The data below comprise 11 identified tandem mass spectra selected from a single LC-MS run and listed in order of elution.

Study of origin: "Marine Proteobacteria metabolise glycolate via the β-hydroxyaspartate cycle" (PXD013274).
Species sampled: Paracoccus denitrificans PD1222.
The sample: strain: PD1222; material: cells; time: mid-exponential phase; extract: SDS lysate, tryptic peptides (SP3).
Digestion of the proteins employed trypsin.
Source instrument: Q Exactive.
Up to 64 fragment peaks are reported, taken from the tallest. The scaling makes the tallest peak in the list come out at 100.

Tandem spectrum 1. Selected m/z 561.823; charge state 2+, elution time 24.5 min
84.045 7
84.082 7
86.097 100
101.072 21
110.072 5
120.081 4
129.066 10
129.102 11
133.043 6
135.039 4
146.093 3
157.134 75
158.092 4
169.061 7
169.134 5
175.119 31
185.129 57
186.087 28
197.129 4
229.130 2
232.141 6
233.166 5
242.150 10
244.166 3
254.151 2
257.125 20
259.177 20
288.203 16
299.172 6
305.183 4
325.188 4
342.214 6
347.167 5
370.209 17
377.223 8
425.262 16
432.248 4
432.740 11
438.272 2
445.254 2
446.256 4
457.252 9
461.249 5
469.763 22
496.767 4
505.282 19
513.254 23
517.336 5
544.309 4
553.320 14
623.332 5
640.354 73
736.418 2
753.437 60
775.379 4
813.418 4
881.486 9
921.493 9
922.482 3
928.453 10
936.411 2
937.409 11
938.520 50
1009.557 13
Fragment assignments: 175.12: y1 | 288.20: y2 | 425.26: y3 | 553.32: y4 | 640.35: y5 | 753.44: y6 | 377.22: y6^2 | 938.52: y8 | 469.76: y8^2 | 1009.56: y9 | 505.28: y9^2 | 185.13: b2 | 242.15: b3 | 370.21: b4 | 158.09: y1-17 | 623.33: y5-17 | 736.42: y6-17 | 432.25: y7-18^2 | 432.74: y7-17^2 | 921.49: y8-17 | 461.25: y8-17^2 | 496.77: y9-17^2 | 157.13: a2 | 342.21: a4 | 129.07: AG internal | 186.09: GQ internal | 257.13: AGQ internal | 299.17: GQL internal | 84.05: imm Q-17 | 86.10: imm L/I | 101.07: imm Q | 110.07: imm H
Sequence: LAGQLSQHLR
Certainty: 99%

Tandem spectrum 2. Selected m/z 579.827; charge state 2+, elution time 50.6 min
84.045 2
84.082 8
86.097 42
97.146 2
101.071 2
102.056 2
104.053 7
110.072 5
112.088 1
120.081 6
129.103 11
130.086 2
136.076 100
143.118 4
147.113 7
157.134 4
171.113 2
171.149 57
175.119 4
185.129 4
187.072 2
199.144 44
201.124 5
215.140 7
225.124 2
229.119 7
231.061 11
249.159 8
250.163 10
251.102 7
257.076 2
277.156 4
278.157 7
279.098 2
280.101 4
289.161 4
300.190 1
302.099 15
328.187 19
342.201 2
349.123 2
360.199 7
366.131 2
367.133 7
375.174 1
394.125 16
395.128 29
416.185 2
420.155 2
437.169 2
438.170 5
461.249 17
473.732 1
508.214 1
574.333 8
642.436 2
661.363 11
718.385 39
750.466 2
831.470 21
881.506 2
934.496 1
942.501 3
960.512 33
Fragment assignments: 175.12: y1 | 289.16: y3 | 360.20: y4 | 461.25: y5 | 574.33: y6 | 661.36: y7 | 718.39: y8 | 831.47: y9 | 960.51: y10 | 199.14: b2 | 328.19: b3 | 942.50: y10-18 | 171.15: a2 | 300.19: a3 | 143.12: LG-28 internal | 171.11: LG internal | 201.12: SI internal | 215.14: IT internal | 229.12: VE internal | 342.20: VEL internal | 84.05: imm E-18 | 86.10: imm L/I | 102.06: imm E | 112.09: imm R-17
Sequence: VVELGSITAGGR
Certainty: 99%

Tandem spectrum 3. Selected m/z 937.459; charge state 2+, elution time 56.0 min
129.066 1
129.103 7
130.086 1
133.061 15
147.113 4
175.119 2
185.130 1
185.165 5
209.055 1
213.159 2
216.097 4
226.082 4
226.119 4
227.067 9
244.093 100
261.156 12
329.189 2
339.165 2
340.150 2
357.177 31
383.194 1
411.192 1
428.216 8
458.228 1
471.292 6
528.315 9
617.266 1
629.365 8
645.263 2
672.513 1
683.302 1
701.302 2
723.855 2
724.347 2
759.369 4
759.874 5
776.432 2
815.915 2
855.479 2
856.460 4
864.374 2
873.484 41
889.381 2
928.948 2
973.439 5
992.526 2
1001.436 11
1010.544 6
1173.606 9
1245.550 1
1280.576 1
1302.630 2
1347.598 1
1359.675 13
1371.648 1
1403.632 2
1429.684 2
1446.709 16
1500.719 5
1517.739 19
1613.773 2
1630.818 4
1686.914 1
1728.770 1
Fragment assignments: 147.11: y1 | 261.16: y2 | 471.29: y4 | 528.32: y5 | 629.37: y6 | 776.43: y7 | 873.48: y8 | 1010.54: y9 | 1173.61: y10 | 1302.63: y11 | 1359.68: y12 | 1446.71: y13 | 723.86: y13^2 | 1517.74: y14 | 759.37: y14^2 | 1630.82: y15 | 815.92: y15^2 | 244.09: b2 | 357.18: b3 | 428.22: b4 | 701.30: b7 | 864.37: b8 | 1001.44: b9 | 1245.55: b11 | 1403.63: b13 | 1613.77: b15 | 129.10: y1-18 | 130.09: y1-17 | 855.48: y8-18 | 856.46: y8-17 | 992.53: y9-18 | 1429.68: y13-17 | 1500.72: y14-17 | 226.08: b2-18 | 227.07: b2-17 | 339.17: b3-18 | 340.15: b3-17 | 411.19: b4-17 | 683.30: b7-18 | 216.10: a2 | 973.44: a9 | 928.95: precursor-17^2 | 185.13: IA internal | 759.87: y14^2 13C
Sequence: DQIASGEYHPFTGPLNK
Certainty: 99%

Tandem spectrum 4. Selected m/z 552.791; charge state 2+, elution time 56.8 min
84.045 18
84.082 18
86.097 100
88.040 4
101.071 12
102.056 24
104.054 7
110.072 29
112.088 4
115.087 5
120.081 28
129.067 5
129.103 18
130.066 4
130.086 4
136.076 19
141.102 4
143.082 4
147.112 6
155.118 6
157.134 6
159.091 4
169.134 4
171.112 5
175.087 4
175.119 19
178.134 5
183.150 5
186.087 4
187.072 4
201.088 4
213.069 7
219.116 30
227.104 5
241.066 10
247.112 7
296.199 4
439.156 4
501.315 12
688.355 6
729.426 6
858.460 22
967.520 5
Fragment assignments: 175.12: y1 | 501.32: y5 | 729.43: y7 | 247.11: b2 | 219.12: a2 | 115.09: AA-28 internal | 143.08: AA internal | 84.05: imm E-18 | 86.10: imm L/I | 88.04: imm D | 102.06: imm E | 104.05: imm M | 112.09: imm R-17
Sequence: M[Oxidation]VEDIAAALR
Certainty: 90%

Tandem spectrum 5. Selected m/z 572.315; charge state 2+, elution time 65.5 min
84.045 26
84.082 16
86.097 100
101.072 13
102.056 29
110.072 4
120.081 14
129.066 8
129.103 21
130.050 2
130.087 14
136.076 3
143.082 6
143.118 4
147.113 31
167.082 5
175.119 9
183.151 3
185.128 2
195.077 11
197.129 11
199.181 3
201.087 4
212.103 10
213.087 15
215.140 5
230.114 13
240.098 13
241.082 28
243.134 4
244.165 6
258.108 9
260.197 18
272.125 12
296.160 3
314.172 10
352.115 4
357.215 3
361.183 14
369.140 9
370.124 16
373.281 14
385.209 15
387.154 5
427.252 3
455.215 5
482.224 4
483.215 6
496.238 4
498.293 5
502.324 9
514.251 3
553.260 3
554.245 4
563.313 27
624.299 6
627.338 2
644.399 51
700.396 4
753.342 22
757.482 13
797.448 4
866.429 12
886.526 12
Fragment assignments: 147.11: y1 | 260.20: y2 | 373.28: y3 | 502.32: y4 | 644.40: y6 | 757.48: y7 | 886.53: y8 | 258.11: b2 | 387.15: b3 | 129.10: y1-18 | 130.09: y1-17 | 240.10: b2-18 | 241.08: b2-17 | 369.14: b3-18 | 370.12: b3-17 | 482.22: b4-18 | 553.26: b5-18 | 554.25: b5-17 | 624.30: b6-18 | 753.34: b7-18 | 866.43: b8-18 | 101.07: a1 | 230.11: a2 | 563.31: precursor-18^2 | 143.08: AA internal | 185.13: IA internal | 201.09: AE internal | 215.14: EI-28 internal | 243.13: EI internal | 272.13: AAE internal | 296.16: EIA-18 internal | 314.17: EIA internal | 385.21: EIAA internal | 84.05: imm E-18 | 84.08: imm K-17 | 86.10: imm L/I | 102.06: imm E
Sequence: QEEIAAELLK
Certainty: 99%

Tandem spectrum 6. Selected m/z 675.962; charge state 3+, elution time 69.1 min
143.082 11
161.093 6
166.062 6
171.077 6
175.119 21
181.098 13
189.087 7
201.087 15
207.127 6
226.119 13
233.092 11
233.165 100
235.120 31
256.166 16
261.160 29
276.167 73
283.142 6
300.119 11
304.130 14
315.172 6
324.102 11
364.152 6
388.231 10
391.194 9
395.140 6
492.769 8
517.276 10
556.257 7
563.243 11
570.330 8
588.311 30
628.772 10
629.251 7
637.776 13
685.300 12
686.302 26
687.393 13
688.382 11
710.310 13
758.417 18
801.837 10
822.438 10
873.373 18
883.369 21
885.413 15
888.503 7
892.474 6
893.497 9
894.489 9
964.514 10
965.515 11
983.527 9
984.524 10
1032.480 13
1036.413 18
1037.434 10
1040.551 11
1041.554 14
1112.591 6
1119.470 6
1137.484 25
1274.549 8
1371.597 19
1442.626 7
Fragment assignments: 175.12: y1 | 276.17: y2 | 391.19: y3 | 563.24: y5 | 710.31: y6 | 873.37: y7 | 1137.48: y9 | 1274.55: y10 | 637.78: y10^2 | 1371.60: y11 | 686.30: y11^2 | 1442.63: y12 | 801.84: y13^2 | 883.37: y14^2 | 261.16: b2 | 1119.47: y9-18 | 628.77: y10-18^2 | 233.17: a2 | 235.12: PH internal | 324.10: YC[Carbamidomethyl] internal | 395.14: YC[Carbamidomethyl]A internal
Sequence: FLYC[Carbamidomethyl]APHTYYFGDDTR
Certainty: 99%
Apparently also in the isolation window: TSEFSIESMYR/2 at m/z 675.30, with 189.09: b2 | 556.26: y4 | 685.30: y5 | 885.41: y7 | 1032.48: y8

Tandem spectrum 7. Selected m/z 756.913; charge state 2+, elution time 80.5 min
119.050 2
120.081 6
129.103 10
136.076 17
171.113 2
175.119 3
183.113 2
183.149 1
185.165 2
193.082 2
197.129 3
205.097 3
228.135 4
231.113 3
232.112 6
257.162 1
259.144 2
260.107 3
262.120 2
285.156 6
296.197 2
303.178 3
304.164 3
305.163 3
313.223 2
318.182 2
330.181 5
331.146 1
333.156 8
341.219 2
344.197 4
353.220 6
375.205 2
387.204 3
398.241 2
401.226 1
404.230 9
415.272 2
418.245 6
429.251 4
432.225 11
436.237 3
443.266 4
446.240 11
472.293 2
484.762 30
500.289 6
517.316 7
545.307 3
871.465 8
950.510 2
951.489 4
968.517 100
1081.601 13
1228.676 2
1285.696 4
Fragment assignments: 175.12: y1 | 303.18: y3 | 871.47: y8 | 436.24: y8^2 | 968.52: y9 | 484.76: y9^2 | 1228.68: y11 | 1285.70: y12 | 228.14: b3 | 285.16: b4 | 432.23: b5 | 545.31: b6 | 1081.60: b11 | 950.51: y9-18 | 951.49: y9-17 | 257.16: a4 | 404.23: a5 | 517.32: a6 | 171.11: AV internal | 205.10: GF internal | 304.16: VGF internal | 318.18: GFL internal | 375.21: AVGF internal | 120.08: imm F
Sequence: GAVGFLPPTLQEGAR
Certainty: 99%

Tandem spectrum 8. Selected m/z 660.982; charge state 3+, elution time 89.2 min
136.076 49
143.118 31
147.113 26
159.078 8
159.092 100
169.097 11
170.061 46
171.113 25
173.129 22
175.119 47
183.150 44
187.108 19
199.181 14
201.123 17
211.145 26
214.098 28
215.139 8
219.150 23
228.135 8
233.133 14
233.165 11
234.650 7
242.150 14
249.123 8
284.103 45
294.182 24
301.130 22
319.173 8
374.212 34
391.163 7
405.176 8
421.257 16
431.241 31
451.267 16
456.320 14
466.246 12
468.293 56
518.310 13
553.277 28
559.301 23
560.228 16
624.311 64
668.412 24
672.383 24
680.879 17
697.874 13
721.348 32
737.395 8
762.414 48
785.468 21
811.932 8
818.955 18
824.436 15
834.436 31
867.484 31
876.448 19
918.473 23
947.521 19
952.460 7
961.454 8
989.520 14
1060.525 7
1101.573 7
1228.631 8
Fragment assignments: 147.11: y1 | 294.18: y2 | 431.24: y3 | 559.30: y4 | 672.38: y5 | 785.47: y6 | 989.52: y8 | 301.13: b2 | 284.10: b2-17 | 374.21: M[Oxidation]LL internal | 391.16: NFE internal | 405.18: FEQ internal | 159.09: imm W
Sequence: WNFEQADTGM[Oxidation]LLQHFK
Certainty: 99%

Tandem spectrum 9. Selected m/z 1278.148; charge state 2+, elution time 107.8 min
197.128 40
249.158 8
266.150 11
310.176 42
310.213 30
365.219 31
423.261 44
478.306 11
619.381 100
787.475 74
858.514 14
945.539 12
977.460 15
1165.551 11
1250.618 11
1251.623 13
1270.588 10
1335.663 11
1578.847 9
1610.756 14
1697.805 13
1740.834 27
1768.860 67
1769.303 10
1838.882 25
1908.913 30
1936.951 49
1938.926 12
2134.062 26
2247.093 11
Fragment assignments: 310.18: y2 | 423.26: y3 | 619.38: y5 | 787.48: y7 | 858.51: y8 | 945.54: y9 | 1578.85: y16 | 977.46: b9 | 1165.55: b11 | 1610.76: b16 | 1697.81: b17 | 1768.86: b18 | 1936.95: b20 | 1740.83: a18 | 197.13: PV internal | 266.15: PAP internal | 310.21: PVL internal | 365.22: PAPV internal | 478.31: PAPVL internal
Sequence: GREETSGFIGMIGFGASAPAPVLYK
Certainty: 90%

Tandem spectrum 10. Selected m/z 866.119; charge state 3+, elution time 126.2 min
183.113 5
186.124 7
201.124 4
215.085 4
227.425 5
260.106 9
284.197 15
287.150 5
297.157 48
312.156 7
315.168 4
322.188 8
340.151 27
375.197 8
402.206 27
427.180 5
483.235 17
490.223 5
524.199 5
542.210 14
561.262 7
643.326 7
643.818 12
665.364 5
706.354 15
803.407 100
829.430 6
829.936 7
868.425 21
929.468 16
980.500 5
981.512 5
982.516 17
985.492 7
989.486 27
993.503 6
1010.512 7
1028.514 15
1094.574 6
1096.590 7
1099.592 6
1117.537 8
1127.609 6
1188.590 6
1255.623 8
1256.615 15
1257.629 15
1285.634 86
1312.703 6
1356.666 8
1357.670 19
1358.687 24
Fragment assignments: 706.35: y6 | 803.41: y7 | 402.21: y7^2 | 989.49: y8 | 1117.54: y9 | 1188.59: y10 | 1285.63: y11 | 643.33: y11^2 | 284.20: b3 | 1028.51: b11 | 1127.61: b12 | 1010.51: b11-18 | 1099.59: a12 | 183.11: SL-18 internal | 201.12: SL internal | 297.16: PAQ internal | 315.17: SGVA internal | 483.24: PAQW internal
Sequence: LGLVADDSLSGVALPAQWPGTEMLR
Certainty: 90%

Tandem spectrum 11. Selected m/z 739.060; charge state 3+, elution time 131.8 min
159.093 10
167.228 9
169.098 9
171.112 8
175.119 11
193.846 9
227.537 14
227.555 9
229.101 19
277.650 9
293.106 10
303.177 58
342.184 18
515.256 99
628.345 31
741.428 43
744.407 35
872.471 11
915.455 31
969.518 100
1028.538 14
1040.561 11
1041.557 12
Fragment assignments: 175.12: y1 | 303.18: y3 | 515.26: y5 | 628.35: y6 | 741.43: y7 | 872.47: y8 | 969.52: y9 | 1040.56: y10 | 915.46: b10 | 1028.54: b11 | 169.10: AP internal | 171.11: VA internal | 229.10: PM internal | 342.18: PML internal | 1041.56: y10 13C
Sequence: FGVSEPVAGALFAPMLLPDGAR
Certainty: 90%